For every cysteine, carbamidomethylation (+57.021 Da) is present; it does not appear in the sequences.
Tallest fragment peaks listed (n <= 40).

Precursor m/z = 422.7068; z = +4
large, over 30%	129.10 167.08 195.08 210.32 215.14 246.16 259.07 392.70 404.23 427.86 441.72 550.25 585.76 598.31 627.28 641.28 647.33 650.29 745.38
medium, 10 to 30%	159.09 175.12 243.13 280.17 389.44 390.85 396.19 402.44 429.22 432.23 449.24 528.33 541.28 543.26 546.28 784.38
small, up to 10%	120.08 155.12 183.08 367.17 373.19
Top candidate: GRTNNM(ox)TLHTNWAR - 99%
Mods: oxidation on M6; Source protein: NAD-reducing hydrogenase HoxS subunit beta (hoxH, P22320); Observed mass: 1686.798 Da; Residues whose order the peaks leave open: G1-N4, M6-T7
Peak identities:
| m/z | ion |
|---|---|
| 647.33 | y5 |
| 392.70 | y6^2 |
| 246.16 | y2 |
| 429.22 | b4 |
| 546.28 | y4 |
| 449.24 | y7^2 |
| 432.23 | y3 |
| 175.12 | y1 |
| 543.26 | b5 |
| 159.09 | imm W |
| 784.38 | y6 |
Further peaks fit a co-eluting peptide: EM(ox)LEAGCHFGHQTR/4 at m/z 422.94, with y3 404.23, y4 541.28, y5 598.31, y6 745.38

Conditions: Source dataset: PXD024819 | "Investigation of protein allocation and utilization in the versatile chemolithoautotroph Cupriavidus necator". Sample: Cupriavidus necator H16. Sample conditions: strain: H16 (DSM 428); genome: GCA_000009285.2; material: whole cells; setting: chemostat steady state; medium: minimal medium, ammonium limitation (fructose carbon source); dilution rate: 0.20 per hour. Digestion: trypsin. Spectra were acquired by HCD fragmentation; the instrument was Q Exactive HF.